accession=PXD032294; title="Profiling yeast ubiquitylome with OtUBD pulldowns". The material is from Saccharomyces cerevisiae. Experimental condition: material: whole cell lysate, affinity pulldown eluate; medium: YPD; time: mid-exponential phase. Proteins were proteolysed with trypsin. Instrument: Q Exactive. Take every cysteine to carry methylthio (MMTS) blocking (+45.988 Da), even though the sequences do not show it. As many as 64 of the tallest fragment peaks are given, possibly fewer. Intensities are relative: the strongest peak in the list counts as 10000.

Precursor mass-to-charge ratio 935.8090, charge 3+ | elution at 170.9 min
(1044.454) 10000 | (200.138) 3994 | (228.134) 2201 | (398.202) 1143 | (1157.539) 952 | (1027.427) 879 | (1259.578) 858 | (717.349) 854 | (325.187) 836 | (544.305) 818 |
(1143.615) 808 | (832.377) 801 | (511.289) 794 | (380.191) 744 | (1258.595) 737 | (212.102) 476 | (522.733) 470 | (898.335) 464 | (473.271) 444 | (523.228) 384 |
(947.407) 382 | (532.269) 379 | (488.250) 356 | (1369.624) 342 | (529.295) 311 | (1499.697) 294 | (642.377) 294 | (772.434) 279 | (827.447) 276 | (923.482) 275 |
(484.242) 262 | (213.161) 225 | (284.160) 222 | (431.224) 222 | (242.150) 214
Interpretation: NISTILESTLAYLQTIPDDANNEAAK
Posterior probability: 0.90
Other possibilities: none in contention
PTMs: none
Elemental formula: C121H197N31O45
Precursor mass error: -1.0 ppm
Matched intensity: 77%
Cleavages seen: 11 of 25
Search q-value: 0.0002
From protein: UBA domain-containing protein RUP1 (RUP1, Q12242)
Residues: 458-483
Peak labels: 200.138 (a(2)), 228.134 (b(2)), 242.150 (internal LQ), 398.202 (b(4)-H2O), 511.289 (b(5)-H2O), 522.733 (y(10)++), 529.295 (b(5)), 532.269 (y(5)), 642.377 (b(6)), 717.349 (y(7)), 832.377 (y(8)), 947.407 (y(9)), 1027.427 (y(10)-NH3), 1044.454 (y(10)), 1143.615 (b(11)), 1157.539 (y(11)), 1258.595 (y(12)), 1369.624 (y(13)-NH3)